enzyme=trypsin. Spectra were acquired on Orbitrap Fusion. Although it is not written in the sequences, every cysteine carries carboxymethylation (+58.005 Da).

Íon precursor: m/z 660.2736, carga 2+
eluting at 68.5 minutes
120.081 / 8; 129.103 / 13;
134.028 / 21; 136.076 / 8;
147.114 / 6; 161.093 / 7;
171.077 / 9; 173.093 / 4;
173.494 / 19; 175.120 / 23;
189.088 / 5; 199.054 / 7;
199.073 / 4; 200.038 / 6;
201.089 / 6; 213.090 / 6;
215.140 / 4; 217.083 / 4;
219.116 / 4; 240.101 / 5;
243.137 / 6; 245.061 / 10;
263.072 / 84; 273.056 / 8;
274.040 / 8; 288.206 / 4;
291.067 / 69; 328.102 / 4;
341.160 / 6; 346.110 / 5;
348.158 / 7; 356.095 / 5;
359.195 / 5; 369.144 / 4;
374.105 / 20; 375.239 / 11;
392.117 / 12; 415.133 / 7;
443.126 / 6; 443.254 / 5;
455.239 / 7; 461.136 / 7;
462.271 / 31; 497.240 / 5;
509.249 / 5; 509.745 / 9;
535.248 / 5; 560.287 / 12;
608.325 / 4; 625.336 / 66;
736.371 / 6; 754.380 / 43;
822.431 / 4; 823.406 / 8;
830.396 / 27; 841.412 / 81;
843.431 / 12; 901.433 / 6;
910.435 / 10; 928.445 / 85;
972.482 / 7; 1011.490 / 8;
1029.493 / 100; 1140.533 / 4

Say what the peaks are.
134.028 [a1], 136.076 [imm. Y], 161.093 [int. TS-28], 171.077 [int. TS-18], 175.120 [y1], 189.088 [int. TS], 199.073 [int. SE-18], 217.083 [int. SE], 263.072 [a2], 273.056 [b2-18], 288.206 [y2], 291.067 [b2], 374.105 [b3-18], 375.239 [y3], 392.117 [b3], 461.136 [b4-18], 462.271 [y4], 625.336 [y5], 736.371 [y6-18], 754.380 [y6], 823.406 [y7-18], 841.412 [y7], 910.435 [y8-18], 928.445 [y8], 1011.490 [y9-18], 1029.493 [y9], 1140.533 [y10-18]

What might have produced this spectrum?
CETSSEYSSLR (prob. 0.99)

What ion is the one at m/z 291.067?
That's b2 at m/z 291.067, in other words the first 2 residues (CE), charge 1+.

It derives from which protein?
Pro-neuregulin-1, membrane-bound isoform (NRG1, Q02297), residues 57 to 67.